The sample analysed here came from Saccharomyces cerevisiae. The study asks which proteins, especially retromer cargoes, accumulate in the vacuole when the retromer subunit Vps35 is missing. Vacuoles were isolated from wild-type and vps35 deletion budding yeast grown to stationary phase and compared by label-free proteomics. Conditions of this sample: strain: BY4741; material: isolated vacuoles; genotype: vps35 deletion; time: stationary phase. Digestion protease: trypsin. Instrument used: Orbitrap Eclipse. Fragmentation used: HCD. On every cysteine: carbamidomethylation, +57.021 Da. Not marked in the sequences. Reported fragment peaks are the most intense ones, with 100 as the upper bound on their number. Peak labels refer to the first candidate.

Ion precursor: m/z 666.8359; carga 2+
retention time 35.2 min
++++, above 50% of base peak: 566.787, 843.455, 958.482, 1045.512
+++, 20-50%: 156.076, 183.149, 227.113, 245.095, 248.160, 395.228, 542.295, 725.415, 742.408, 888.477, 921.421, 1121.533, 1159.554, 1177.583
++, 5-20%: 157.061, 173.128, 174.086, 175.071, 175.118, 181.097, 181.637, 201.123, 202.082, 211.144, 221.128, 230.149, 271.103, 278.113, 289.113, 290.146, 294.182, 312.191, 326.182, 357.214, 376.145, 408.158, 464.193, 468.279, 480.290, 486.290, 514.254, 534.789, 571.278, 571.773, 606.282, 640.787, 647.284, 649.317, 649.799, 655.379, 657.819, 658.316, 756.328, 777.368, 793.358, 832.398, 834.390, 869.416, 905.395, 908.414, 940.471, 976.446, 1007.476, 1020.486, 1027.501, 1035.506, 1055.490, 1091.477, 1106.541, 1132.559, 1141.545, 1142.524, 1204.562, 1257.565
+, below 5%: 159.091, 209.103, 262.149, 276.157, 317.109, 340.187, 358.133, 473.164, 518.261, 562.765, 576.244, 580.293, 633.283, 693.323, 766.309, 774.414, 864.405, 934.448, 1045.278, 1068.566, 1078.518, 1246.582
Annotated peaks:
ion	m/z
y1	156.08
y2-H2O	209.10
y2	227.11
y3	326.18
b3-NH3	340.19
b3	357.21
b11-H2O^2	580.29
precursor-H2O^2	657.82
precursor-NH3^2	658.32
b7	777.37
y7	832.40
b8	908.41
y9	976.45
b9	1007.48
y10	1091.48
b10	1106.54
b11-H2O	1159.55
b11	1177.58
y11	1204.56
Assignment: KLDGSFEMVVAH
Posterior probability: 0.99
Elemental formula: C59H93N15O18S
Calculated mass: 1331.6544 Da
Matched intensity: 20%
Backbone bonds with an ion: 9 of 11
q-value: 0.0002
Source protein: NADPH--cytochrome P450 reductase (NCP1, P16603)
Residues: 598-609
Species: Saccharomyces cerevisiae
Neutral mass: 1331.657 Da